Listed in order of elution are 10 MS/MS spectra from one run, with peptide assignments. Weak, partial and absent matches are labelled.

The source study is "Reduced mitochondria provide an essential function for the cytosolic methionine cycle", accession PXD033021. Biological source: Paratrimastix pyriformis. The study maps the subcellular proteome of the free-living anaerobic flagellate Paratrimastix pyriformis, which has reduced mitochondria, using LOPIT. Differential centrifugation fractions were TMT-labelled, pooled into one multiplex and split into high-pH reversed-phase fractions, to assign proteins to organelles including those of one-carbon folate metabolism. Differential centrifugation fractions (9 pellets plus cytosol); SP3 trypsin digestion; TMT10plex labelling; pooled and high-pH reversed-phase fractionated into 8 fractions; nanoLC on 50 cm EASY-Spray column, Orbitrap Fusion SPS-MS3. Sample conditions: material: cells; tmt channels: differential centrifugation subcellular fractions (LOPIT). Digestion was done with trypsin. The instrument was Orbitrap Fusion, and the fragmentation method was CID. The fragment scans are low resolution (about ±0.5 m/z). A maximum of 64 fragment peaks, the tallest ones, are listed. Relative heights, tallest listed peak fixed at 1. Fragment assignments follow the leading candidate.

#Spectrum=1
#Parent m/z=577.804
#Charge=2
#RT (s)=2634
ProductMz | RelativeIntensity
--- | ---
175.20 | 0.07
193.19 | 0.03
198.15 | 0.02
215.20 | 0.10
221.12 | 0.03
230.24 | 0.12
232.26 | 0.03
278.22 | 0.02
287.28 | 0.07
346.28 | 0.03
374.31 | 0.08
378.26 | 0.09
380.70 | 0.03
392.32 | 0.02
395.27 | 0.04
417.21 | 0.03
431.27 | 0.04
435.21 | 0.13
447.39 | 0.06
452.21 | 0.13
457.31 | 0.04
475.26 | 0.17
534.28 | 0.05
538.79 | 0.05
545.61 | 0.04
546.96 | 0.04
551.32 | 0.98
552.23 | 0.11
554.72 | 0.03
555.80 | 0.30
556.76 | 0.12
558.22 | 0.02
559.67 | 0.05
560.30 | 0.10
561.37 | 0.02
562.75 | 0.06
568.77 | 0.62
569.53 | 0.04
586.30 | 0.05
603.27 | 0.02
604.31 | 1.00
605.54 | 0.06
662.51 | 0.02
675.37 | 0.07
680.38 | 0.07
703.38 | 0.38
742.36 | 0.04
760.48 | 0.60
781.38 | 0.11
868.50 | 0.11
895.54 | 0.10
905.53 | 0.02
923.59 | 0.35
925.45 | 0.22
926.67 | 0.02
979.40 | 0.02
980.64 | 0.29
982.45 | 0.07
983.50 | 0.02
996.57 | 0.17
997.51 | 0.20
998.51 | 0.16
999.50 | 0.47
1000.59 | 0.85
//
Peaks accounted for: 175.20 y1 +R, 232.26 y2 +G, 395.27 y3 +Y, 452.21 y4 +G, 551.32 y5 +V, 680.38 y6 +Q(deam), 781.38 y7 +T, 868.50 y8 +S, 287.28 b1 +(tmt)-G, 374.31 b2 +S, 475.26 b3 +T, 604.31 b4 +Q(deam), 703.38 b5 +V, 760.48 b6 +G, 923.59 b7 +Y, 980.64 b8 +G, 215.20 y2-NH3, 378.26 y3-NH3, 534.28 y5-NH3, 457.31 b3-H2O, 586.30 b4-H2O, 742.36 b6-H2O, 905.53 b7-H2O, 346.28 a2, 447.39 a3, 675.37 a5, 435.21 y4-NH3 or y8++, 568.77 p-H2O++, 552.23 y5 isotope
Shortlist:
#1 (tmt)-GSTQ(deam)VGYGR | confident

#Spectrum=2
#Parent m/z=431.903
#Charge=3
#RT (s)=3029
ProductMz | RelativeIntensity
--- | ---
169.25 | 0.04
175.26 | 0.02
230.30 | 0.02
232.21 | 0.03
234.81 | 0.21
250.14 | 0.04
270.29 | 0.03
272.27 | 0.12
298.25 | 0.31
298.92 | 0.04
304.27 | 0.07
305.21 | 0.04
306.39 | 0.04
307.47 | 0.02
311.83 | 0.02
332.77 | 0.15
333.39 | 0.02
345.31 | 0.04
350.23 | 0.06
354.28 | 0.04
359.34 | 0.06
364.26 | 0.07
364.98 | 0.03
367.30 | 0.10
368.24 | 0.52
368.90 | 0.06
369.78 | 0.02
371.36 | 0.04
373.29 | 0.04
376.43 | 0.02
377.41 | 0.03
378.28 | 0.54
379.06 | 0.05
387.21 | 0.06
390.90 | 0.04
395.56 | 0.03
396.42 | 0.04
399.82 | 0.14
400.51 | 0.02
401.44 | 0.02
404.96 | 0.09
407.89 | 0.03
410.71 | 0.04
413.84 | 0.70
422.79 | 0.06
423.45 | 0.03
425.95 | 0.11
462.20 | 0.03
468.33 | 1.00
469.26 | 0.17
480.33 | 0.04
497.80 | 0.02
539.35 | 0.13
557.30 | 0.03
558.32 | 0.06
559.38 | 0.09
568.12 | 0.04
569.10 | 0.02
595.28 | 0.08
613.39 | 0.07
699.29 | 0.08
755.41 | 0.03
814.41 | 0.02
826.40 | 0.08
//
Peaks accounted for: 175.26 y1 +R, 272.27 y2 +P, 371.36 y3 +V, 468.33 y4 +P, 234.81 y4++, 539.35 y5 +A, 270.29 y5++, 699.29 y6 +C(cam), 350.23 y6++, 814.41 y7 +D, 407.89 y7++, 367.30 b1 +(tmt)-H, 480.33 b2 +I, 595.28 b3 +D, 298.25 b3++, 755.41 b4 +C(cam), 378.28 b4++, 826.40 b5 +A, 413.84 b5++, 404.96 b5-H2O++, 425.95 p-H2O+++, 469.26 y4 isotope
Shortlist:
#1 (tmt)-HIDC(cam)APVPR | confident

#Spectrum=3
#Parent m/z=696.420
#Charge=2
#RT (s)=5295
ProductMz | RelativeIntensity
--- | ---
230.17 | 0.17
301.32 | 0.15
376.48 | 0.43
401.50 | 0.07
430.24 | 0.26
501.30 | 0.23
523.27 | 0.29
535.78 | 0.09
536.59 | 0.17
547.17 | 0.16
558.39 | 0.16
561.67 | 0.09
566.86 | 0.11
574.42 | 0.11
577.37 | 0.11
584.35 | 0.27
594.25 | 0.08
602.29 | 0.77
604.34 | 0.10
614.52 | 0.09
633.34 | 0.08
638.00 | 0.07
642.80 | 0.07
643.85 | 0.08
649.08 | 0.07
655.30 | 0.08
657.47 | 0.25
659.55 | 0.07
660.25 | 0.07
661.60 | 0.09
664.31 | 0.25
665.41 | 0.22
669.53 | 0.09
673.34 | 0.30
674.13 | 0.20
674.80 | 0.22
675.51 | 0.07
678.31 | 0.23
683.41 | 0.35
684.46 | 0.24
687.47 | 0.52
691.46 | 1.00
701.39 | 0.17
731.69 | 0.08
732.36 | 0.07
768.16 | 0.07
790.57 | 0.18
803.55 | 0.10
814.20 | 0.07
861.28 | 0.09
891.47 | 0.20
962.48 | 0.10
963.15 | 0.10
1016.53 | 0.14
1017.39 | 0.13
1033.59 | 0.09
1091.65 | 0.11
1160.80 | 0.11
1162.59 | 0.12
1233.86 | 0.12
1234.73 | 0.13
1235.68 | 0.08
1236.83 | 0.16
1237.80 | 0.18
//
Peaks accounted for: 376.48 y1 +K(tmt), 523.27 y2 +F, 594.25 y3 +A, 691.46 y4 +P, 790.57 y5 +V, 891.47 y6 +T, 962.48 y7 +A, 1091.65 y8 +E, 301.32 b1 +(tmt)-A, 430.24 b2 +E, 501.30 b3 +A, 602.29 b4 +T, 701.39 b5 +V, 1016.53 b8 +PAF, 577.37 y3-NH3, 584.35 b4-H2O, 683.41 b5-H2O, 687.47 p-H2O++
Shortlist:
#1 (tmt)-AEATVPAFK(tmt) | confident

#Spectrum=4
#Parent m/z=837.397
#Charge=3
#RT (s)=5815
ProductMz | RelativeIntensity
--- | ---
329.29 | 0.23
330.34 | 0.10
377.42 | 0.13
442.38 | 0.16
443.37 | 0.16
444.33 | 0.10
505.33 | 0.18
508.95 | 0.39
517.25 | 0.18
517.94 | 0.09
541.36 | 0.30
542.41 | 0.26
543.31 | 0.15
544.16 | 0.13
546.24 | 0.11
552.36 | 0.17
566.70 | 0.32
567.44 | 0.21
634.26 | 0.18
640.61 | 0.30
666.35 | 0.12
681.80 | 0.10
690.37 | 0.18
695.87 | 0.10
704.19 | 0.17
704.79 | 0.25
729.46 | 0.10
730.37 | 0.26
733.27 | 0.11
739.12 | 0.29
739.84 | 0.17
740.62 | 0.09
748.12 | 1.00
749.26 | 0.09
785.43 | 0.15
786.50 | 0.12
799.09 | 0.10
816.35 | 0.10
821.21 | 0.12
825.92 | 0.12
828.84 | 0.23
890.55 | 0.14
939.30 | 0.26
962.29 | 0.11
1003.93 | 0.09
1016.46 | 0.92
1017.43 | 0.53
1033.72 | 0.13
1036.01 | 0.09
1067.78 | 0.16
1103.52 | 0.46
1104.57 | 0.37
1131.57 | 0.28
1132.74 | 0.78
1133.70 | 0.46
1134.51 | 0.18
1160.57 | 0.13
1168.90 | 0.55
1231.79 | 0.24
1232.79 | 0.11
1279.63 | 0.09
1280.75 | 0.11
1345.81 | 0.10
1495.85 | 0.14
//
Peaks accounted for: 505.33 y4, 634.26 y5 +E, 733.27 y6 +V, 1016.46 y9 +PAD, 508.95 y9++, 1103.52 y10 +S, 552.36 y10++, 962.29 b9, 517.25 b10++ +A, 1132.74 b11 +V, 566.70 b11++, 1279.63 b12 +F, 640.61 b12++, 704.79 b13++ +Q, 748.12 b14++ +S, 1003.93 b19++, 1067.78 b20++ +Q, 1168.90 b22++ +AM, 730.37 y13-H2O++, 1017.43 y9 isotope, 1104.57 y10 isotope, 1133.70 b11 isotope
Shortlist:
#1 TNRPSGDAYAVFQSPADVEQAMR | confident

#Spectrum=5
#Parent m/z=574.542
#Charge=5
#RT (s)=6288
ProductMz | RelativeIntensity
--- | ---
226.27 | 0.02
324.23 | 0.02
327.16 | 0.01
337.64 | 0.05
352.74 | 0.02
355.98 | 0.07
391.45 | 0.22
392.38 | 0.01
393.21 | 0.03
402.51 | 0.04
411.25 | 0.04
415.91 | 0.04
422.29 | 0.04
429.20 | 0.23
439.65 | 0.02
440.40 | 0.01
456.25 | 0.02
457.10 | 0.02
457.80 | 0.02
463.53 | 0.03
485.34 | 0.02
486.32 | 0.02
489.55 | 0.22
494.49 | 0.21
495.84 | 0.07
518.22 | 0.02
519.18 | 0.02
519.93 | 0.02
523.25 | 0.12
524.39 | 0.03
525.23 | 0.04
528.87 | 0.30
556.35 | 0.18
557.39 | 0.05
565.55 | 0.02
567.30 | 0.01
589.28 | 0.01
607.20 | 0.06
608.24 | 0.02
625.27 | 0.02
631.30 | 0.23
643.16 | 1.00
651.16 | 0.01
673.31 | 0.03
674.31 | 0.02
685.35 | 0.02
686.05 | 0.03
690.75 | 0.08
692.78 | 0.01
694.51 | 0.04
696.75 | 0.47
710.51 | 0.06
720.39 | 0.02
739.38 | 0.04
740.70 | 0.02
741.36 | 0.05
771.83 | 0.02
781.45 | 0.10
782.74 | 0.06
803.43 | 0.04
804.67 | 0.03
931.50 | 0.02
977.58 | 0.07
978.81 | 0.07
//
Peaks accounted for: 643.16 y7++, 631.30 y13+++, 696.75 y15+++ +PV, 485.34 b3 +(tmt)-AAL, 556.35 b4 +A, 710.51 b6 +PG, 781.45 b7 +A, 391.45 b7++, 977.58 b9 +PV, 489.55 b9++, 694.51 b13++, 557.39 b4 isotope
Shortlist:
#1 (tmt)-AALAPGAPVPPESPVPK(tmt)PEEVK(tmt) selected as M+1 | confident

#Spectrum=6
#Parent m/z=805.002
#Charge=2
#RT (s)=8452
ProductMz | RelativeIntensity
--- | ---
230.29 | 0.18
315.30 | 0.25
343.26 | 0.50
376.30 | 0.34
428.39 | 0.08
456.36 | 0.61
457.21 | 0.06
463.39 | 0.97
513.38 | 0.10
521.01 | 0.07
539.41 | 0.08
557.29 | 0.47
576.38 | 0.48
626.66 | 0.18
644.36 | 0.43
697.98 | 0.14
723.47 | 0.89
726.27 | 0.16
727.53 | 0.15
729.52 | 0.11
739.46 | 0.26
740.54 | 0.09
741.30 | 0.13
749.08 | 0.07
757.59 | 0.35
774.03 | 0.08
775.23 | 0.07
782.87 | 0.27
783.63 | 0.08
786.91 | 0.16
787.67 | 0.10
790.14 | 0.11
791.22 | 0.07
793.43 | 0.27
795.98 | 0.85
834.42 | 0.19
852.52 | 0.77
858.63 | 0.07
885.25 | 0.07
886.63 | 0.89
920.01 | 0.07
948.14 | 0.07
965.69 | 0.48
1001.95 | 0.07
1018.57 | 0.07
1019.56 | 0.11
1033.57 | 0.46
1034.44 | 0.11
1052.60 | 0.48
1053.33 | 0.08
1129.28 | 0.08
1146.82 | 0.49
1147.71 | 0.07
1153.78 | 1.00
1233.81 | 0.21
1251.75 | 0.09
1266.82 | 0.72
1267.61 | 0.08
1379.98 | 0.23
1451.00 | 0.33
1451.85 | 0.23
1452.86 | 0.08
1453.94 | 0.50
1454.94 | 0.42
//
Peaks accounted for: 376.30 y1 +K(tmt), 463.39 y2 +S, 576.38 y3 +I, 723.47 y4 +F, 852.52 y5 +E, 965.69 y6 +I, 1052.60 y7 +S, 1153.78 y8 +T, 1266.82 y9 +L, 343.26 b1 +(tmt)-L, 456.36 b2 +L, 557.29 b3 +T, 644.36 b4 +S, 757.59 b5 +I, 886.63 b6 +E, 1033.57 b7 +F, 1146.82 b8 +I, 1233.81 b9 +S, 834.42 y5-H2O, 539.41 b3-H2O, 739.46 b5-H2O, 315.30 a1, 428.39 a2, 729.52 a5, 858.63 a6, 795.98 p-H2O++, 457.21 b2 isotope, 740.54 b5-H2O isotope, 1034.44 b7 isotope, 1147.71 b8 isotope
Shortlist:
#1 (tmt)-LLTSIEFISK(tmt) | confident

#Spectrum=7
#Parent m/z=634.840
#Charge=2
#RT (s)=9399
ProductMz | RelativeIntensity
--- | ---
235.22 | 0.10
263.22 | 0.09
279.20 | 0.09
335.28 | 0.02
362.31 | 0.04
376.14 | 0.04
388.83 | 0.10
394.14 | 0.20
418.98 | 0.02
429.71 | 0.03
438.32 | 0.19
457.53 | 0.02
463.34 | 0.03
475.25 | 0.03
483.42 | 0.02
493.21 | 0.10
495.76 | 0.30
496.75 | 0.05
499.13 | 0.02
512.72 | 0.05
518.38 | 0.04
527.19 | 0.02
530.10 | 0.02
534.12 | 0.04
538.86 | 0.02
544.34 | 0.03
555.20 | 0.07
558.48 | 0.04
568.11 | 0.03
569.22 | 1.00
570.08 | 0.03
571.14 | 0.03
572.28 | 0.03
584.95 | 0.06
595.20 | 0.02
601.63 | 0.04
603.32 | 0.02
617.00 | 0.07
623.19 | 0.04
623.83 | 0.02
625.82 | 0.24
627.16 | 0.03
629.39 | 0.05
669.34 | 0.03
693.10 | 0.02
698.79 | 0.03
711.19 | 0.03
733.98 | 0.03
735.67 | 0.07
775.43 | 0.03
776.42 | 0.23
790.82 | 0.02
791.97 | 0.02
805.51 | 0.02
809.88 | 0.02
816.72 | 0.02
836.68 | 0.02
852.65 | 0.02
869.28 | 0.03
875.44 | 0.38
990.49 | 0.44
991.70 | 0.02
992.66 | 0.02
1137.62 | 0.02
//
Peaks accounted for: 279.20 y2 +FL, 394.14 y3 +D, 493.21 y4 +V, 629.39 b4, 776.42 b5 +F, 875.44 b6 +V, 990.49 b7 +D, 1137.62 b8 +F, 376.14 y3-H2O, 475.25 y4-H2O, 625.82 p-H2O++
Shortlist:
#1 (tmt)-EAQAFVDFL | confident

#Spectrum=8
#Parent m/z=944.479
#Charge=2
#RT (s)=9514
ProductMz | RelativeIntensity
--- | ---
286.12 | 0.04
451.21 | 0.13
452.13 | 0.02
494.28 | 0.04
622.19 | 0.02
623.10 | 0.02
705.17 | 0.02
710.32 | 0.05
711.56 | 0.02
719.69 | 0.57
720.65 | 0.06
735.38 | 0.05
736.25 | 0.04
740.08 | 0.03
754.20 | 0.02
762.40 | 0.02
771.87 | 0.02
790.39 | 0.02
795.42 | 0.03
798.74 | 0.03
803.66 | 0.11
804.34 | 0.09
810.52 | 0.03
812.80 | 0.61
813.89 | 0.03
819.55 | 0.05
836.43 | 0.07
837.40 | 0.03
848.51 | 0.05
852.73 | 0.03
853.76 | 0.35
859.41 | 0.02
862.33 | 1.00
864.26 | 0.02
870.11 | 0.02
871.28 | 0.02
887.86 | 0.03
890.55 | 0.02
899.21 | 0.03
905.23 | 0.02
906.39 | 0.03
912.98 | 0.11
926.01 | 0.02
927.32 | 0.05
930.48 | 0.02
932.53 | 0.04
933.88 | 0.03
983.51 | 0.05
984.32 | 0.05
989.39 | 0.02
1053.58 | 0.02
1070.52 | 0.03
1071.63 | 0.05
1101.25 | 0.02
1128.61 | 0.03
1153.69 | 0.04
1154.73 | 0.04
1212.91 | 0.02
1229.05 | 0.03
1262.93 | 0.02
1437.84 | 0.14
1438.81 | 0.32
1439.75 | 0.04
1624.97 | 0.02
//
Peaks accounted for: 451.21 y3 +WVF, 494.28 b2 +(tmt)-TY, 735.38 b4 +QL, 836.43 b5 +T, 983.51 b6 +M(ox), 1070.52 b7 +S, 1437.84 b11, 819.55 b5-NH3, 1053.58 b7-NH3, 452.13 y3 isotope, 837.40 b5 isotope
Shortlist:
#1 (tmt)-TYQLTM(ox)SGPNVWVF | likely

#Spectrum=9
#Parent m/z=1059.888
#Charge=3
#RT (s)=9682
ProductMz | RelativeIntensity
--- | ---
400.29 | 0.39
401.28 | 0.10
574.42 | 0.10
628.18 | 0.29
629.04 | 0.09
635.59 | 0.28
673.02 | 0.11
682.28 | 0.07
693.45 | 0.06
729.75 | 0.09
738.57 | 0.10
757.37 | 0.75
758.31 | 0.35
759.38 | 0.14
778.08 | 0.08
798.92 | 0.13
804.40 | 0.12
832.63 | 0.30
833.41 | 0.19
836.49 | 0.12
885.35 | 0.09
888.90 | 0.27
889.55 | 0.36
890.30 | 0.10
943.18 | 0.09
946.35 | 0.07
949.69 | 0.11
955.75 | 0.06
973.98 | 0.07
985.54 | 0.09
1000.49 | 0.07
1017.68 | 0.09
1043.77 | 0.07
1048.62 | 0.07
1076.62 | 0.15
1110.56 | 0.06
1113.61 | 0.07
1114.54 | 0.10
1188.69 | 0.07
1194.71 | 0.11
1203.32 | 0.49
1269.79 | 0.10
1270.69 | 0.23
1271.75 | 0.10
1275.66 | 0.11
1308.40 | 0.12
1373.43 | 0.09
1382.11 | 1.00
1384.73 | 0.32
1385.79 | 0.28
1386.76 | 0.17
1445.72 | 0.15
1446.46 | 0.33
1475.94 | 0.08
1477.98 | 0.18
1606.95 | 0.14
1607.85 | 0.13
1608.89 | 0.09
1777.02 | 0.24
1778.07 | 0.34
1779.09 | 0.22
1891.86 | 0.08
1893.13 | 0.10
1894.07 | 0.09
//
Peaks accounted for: 400.29 y3 +QPR, 757.37 y6 +PLF, 1043.77 y9 +TGQ, 1269.79 y11 +PE, 1384.73 y12 +D, 778.08 y14++ +GI, 1076.62 b7, 574.42 b8++ +A, 1275.66 b9 +Q, 1475.94 b11 +SL, 738.57 b11++, 1048.62 a7, 635.59 y11++ or b3, 401.28 y3 isotope, 758.31 y6 isotope, 1385.79 y12 isotope
Shortlist:
#1 (tmt)-EYLEALQAQSLM(ox)GIDPETGQPLFQPR selected as M+1 | likely
#2 (tmt)-EYLEALQAQSLMGIDP(ox)ETGQPLFQPR selected as M+1 | unlikely
These differ only in where the modification sits.

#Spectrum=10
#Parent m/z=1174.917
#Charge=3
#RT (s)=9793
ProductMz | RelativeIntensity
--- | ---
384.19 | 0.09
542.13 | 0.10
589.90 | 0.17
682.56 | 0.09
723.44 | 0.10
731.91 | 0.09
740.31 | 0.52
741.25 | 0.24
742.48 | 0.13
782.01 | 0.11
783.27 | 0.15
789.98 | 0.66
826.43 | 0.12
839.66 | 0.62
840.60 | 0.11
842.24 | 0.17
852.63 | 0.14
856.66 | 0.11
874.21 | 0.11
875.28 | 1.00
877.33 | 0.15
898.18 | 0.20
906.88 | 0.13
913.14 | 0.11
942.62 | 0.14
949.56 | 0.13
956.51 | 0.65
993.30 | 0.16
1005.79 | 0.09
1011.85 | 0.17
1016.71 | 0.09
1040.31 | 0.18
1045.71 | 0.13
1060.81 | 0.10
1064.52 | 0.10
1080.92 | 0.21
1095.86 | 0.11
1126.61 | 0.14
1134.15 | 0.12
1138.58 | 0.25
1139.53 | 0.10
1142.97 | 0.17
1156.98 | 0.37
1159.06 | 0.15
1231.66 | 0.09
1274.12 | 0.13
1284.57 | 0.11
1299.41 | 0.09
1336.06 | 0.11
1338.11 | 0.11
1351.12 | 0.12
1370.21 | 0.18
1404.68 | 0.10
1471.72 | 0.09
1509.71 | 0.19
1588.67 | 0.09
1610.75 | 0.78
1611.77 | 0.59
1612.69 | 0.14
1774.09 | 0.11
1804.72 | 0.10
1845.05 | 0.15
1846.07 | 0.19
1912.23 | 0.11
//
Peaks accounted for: 783.27 y4, 898.18 y5 +D, 1610.75 y11, 1064.52 b8, 589.90 b9++ +N, 740.31 b11++ +WD, 789.98 b12++ +V, 839.66 b13++ +V, 875.28 b14++ +A, 956.51 b15++ +Y, 1370.21 b22++, 1509.71 b24++ +YD, 723.44 b5-H2O, 1156.98 b19-H2O++ or b19-NH3++, 1611.77 y11 isotope
Shortlist:
#1 (tmt)-GLILDEGHNWDVVAYPYSAFFDYDEK(tmt) selected as M+1 | confident